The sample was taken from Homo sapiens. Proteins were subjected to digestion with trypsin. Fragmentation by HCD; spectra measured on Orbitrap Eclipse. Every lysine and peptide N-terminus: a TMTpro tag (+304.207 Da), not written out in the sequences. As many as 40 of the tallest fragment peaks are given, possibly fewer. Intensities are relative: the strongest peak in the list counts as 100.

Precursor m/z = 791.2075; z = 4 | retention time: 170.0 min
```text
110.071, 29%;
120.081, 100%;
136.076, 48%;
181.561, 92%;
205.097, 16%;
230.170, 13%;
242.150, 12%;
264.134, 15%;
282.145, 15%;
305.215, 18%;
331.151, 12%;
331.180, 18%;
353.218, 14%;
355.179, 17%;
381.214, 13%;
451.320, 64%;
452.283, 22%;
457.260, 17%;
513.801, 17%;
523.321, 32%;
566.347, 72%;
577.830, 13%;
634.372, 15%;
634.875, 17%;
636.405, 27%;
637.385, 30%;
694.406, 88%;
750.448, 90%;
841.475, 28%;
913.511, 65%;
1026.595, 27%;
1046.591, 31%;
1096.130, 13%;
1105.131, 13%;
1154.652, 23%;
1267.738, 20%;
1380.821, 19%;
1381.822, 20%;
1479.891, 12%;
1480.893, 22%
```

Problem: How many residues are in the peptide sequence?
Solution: The peptide is 23 residues long.

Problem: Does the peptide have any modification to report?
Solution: No, there is none to report.

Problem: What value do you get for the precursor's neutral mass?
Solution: That works out to 3160.801 Da: (m/z − 1.00728) × 4.

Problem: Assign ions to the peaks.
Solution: H immonium = 110.071 | F immonium = 120.081 | Y immonium = 136.076 | internal FG = 205.097 | internal LQ = 242.150 | internal PPS-H2O = 264.134 | internal PPS = 282.145 | tag ion = 305.215 | internal PPSV = 381.214 | y1 = 451.320 | b1 = 452.283 | b2 = 523.321 | y2 = 566.347 | b3 = 636.405 | y3 = 637.385 | y4 = 694.406 | b4 = 750.448 | y5 = 841.475 | b5 = 913.511 | b6 = 1026.595 | b16-NH3++ = 1046.591 | b7 = 1154.652 | b8 = 1267.738 | b9 = 1380.821 | b9 13C = 1381.822 | b10 = 1479.891

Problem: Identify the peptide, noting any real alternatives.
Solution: FALNYLQLLVHPNPPSVLFGADK
Confidence in the match: 0.99

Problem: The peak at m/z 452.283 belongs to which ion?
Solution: The ion b1 gives the peak at m/z 452.283; it corresponds to the first residue (F), charge 1+.

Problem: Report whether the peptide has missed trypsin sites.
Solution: It has none.